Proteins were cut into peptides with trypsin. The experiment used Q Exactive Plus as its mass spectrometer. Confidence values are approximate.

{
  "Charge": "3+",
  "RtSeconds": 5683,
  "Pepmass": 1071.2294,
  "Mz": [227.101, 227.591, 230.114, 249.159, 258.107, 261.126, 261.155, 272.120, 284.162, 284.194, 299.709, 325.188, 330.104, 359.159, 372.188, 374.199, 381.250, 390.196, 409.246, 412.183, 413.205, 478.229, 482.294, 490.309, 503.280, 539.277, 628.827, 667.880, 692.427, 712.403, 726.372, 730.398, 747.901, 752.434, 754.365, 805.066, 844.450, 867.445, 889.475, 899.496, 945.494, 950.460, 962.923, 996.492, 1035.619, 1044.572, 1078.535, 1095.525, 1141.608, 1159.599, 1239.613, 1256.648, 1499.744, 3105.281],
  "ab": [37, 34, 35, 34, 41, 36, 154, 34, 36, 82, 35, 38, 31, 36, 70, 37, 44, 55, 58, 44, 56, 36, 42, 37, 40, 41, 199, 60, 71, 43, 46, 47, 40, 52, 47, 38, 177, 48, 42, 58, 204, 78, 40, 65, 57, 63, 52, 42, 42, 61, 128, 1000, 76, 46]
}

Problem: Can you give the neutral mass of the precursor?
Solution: Neutral mass: 3210.666 Da; formula: (m/z − 1.00728) × 3.

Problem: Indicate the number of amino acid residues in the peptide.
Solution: Peptide length = 31 residues.

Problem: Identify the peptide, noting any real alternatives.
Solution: VALPTPLPFVFTSAAEAGWPDVTGGNLIENK 0.99

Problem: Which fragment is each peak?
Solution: 1256.648 [y12], 945.494 [y9], 628.827 [y12++], 844.450 [y8], 261.155 [y2], 1239.613 [y12-NH3], 284.194 [b3], 1499.744 [y14], 692.427 [b7], 372.188 [y3-H2O], 1044.572 [y10], 1159.599 [y11], 1035.619 [b10], 413.205 [PDVT internal], 390.196 [y3], 730.398 [y6], 381.250 [b4], 712.403 [y6-H2O], 482.294 [b5], 258.107 [EAG internal], 503.280 [y4], 230.114 [SAA internal]

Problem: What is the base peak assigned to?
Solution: The ion at m/z 1256.648 is y12, corresponding to the last 12 residues (PDVTGGNLIENK), charge 1+.